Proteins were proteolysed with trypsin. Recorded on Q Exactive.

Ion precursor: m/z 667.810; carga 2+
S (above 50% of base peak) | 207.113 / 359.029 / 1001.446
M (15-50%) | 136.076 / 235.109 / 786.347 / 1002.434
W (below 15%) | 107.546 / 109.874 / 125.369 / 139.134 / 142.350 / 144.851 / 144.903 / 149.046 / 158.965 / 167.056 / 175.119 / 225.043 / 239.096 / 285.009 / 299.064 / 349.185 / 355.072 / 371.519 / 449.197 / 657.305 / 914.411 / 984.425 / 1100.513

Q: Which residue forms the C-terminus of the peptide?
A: Arginine, R.

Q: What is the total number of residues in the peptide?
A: It contains 12 residues.

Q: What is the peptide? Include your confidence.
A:
#1 AYVSQENGHSSR	0.99

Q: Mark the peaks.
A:
y1: 175.119
y3: 349.185
y6: 657.305
y7: 786.347
y8: 914.411
y9: 1001.446
y10: 1100.513
b2: 235.109
y8-NH3^2: 449.197
y9-NH3: 984.425
a2: 207.113
immonium Y: 136.076